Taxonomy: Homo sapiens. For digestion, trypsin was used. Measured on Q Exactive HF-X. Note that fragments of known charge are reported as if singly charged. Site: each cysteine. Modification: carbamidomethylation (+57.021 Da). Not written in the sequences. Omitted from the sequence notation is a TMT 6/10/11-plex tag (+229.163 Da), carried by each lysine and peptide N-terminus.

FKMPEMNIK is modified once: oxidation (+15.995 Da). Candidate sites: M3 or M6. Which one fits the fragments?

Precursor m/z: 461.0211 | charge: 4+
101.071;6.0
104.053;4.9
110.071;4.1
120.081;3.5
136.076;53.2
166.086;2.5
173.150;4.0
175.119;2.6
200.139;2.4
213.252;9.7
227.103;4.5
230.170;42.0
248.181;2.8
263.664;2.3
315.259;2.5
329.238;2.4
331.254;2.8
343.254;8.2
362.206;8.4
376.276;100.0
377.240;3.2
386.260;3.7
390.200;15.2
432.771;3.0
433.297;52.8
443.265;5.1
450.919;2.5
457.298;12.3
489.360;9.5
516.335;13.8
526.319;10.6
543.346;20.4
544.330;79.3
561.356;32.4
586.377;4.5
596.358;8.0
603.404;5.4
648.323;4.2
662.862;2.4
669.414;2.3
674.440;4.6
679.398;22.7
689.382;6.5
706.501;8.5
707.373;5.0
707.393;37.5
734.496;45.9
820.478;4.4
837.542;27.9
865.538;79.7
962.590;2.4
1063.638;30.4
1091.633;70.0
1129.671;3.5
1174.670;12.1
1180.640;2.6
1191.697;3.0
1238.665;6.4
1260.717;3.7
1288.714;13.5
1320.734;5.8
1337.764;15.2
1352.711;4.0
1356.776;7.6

The site turns out to be M6: FKMPEM(+15.99)NIK. Take b3 at 865.538, b4 at 962.590 and b5 at 1091.633: this evidence fits M6 and not M3.

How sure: 99%
Annotated peaks: 376.276 (y1), 489.360 (y2), 603.404 (y3), 377.240 (b1), 734.496 (b2), 865.538 (b3), 962.590 (b4), 1091.633 (b5), 1238.665 (b6), 1352.711 (b7), 586.377 (y3-NH3), 1174.670 (b6-CH4SO), 1288.714 (b7-CH4SO), 706.501 (a2), 837.542 (a3), 1063.638 (a5), 104.053 (Imm-M), 120.081 (Imm-F), 230.170 (whole tag)